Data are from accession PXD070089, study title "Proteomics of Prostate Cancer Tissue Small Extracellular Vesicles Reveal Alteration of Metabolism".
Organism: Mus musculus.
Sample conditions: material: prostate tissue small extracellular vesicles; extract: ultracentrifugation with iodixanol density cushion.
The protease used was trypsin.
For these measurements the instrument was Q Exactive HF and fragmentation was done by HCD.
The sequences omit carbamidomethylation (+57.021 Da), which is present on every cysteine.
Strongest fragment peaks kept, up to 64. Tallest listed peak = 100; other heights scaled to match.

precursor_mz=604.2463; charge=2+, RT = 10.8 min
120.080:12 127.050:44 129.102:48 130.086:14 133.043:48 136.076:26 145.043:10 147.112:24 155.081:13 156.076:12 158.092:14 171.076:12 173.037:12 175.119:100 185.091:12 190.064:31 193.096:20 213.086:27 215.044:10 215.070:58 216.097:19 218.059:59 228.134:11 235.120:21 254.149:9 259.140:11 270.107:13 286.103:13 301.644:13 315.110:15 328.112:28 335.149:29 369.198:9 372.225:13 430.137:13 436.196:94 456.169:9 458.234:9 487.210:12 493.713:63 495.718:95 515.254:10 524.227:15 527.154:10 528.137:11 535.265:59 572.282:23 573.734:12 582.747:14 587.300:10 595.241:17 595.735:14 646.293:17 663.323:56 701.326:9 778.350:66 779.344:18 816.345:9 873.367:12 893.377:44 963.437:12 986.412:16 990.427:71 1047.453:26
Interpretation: CGPDDQVTCR 99%
Mods: only the fixed ones
Calculated mass: 1206.4758 Da
Error: +1.9 ppm
Share of listed intensity explained: 61%
Cleavages seen: 9 of 9
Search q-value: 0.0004
Taxon: Mus musculus
Specificity: one end was not made by the enzyme
Fragment ions:
ion	m/z
a1	133.043
internal GP	155.081
y1-NH3	158.092
y1	175.119
internal PD-CO	185.091
a2	190.064
internal PD	213.086
b2	218.059
internal QV	228.134
internal GPD	270.107
b3	315.110
internal PDD	328.112
y2	335.149
b4	430.137
y3	436.196
internal PDDQ	456.169
y8^2	495.718
y9^2	524.227
b5-H2O	527.154
y4	535.265
precursor-H2O^2	595.241
precursor-NH3^2	595.735
y5-NH3	646.293
y5	663.323
y6	778.350
y7	893.377
y8	990.427
y9	1047.453